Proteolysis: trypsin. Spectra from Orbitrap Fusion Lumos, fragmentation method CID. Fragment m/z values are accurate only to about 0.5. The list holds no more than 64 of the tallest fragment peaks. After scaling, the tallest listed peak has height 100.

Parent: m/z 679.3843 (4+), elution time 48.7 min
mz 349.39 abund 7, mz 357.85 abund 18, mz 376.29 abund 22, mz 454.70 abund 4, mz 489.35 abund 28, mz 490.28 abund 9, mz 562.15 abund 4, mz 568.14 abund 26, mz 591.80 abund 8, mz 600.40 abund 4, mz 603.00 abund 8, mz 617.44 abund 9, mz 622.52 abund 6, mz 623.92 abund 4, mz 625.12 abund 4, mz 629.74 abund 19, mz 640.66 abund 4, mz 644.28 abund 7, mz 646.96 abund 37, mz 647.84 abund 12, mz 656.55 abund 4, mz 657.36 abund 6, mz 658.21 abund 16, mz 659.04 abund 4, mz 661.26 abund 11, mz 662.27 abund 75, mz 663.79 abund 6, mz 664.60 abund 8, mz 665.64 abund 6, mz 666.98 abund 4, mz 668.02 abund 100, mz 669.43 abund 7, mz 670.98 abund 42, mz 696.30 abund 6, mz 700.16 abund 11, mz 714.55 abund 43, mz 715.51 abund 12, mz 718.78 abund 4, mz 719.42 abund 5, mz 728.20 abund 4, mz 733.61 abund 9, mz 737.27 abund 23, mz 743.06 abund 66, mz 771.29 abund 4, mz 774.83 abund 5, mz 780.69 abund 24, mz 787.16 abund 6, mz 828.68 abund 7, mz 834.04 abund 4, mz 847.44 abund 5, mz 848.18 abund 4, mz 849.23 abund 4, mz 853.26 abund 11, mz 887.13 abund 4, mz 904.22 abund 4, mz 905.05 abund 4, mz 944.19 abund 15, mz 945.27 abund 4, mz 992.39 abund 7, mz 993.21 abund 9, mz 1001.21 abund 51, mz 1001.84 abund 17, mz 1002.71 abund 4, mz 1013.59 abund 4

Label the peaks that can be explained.
357.85 [y4²⁺]; 376.29 [y1]; 489.35 [y2]; 490.28 [y2 M+1]; 568.14 [b10³⁺]; 591.80 [b11³⁺]; 617.44 [y3]; 668.02 [b13³⁺]; 700.16 [b14³⁺]; 714.55 [y4]; 715.51 [y4 M+1]; 743.06 [b15³⁺]; 780.69 [b16³⁺]; 787.16 [b9²⁺]; 887.13 [b11²⁺]; 904.22 [y12²⁺]; 944.19 [b12²⁺]; 1001.21 [b13²⁺]; 1013.59 [y7]

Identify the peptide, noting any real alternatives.
- [TMT6plex]-RTYEEGLK[TMT6plex]HEANNPQLK[TMT6plex] [0.99]